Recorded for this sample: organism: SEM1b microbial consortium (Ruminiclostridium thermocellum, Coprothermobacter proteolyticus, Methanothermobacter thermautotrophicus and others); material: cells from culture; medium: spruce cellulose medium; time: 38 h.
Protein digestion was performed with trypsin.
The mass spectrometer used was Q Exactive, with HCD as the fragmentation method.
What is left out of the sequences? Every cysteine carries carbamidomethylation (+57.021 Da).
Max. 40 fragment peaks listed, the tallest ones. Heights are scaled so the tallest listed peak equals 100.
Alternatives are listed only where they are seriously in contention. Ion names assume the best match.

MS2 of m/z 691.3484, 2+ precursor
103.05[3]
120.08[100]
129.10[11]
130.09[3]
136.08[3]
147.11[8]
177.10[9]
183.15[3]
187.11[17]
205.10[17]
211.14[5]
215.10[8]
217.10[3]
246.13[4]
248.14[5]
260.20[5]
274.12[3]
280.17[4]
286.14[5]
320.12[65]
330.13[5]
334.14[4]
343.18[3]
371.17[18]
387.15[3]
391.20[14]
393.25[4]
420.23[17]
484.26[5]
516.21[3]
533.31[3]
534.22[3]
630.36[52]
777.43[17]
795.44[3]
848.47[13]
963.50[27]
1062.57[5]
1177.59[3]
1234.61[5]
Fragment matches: 147.11 (y1 +K), 260.20 (y2 +I), 420.23 (y3 +C), 533.31 (y4 +L), 630.36 (y5 +P), 777.43 (y6 +F), 848.47 (y7 +A), 963.50 (y8 +D), 1062.57 (y9 +V), 1177.59 (y10 +D), 1234.61 (y11 +G), 205.10 (b2 +FG), 320.12 (b3 +D), 534.22 (b5 +VD), 129.10 (y1-H2O), 130.09 (y1-NH3), 516.21 (b5-H2O), 177.10 (a2), 183.15 (int(PL-CO)), 187.11 (int(DV-CO)), 211.14 (int(PL)), 215.10 (int(DV)), 246.13 (int(LC-CO)), 274.12 (int(LC)), 286.14 (int(VDA)), 330.13 (int(DVD)), 334.14 (int(DAF)), 371.17 (int(PLC)), 387.15 (int(GDVD)), 484.26 (int(PLCI)), 120.08 (imm(F))
Possible identities:
1. FGDVDAFPLCIK [0.99]
Modified residues: only the fixed ones | Calculated mass: 1380.6748 Da | Precursor error: +5.4 ppm | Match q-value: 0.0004 | Protein: Malic protein NAD-binding protein (Cthe_0344, A3DCA3) | Location: 98-109 | Taxon: Acetivibrio thermocellus | Observed mass: 1380.682 Da | Order taken from the database: none